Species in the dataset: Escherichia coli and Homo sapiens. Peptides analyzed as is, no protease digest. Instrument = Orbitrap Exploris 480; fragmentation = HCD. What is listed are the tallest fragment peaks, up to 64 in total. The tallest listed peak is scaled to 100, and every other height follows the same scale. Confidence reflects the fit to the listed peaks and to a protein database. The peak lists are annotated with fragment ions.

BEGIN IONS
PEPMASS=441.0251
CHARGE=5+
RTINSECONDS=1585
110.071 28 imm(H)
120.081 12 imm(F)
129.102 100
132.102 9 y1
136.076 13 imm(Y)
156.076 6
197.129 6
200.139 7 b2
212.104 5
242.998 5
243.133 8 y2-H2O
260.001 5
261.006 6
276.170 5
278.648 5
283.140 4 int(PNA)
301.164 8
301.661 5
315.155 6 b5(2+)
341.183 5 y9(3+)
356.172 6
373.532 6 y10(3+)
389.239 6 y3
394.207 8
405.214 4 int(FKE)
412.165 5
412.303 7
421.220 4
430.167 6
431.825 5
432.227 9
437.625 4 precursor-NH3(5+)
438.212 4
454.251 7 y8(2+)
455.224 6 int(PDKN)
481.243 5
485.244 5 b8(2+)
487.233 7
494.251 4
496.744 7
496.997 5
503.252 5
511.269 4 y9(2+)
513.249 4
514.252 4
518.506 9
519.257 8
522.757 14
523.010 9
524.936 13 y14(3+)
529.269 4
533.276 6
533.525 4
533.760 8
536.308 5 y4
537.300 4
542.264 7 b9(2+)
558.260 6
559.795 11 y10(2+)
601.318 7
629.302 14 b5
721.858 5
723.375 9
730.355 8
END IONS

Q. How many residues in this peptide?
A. It has 19 residues.

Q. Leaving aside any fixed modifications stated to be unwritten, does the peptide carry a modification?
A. None to report.

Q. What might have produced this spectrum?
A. AKEYHPDKNPNAGDKFKEI 99%

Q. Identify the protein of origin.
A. DnaJ homolog subfamily A member 2 (DNAJA2, O60884, Homo sapiens), residues 32 to 50.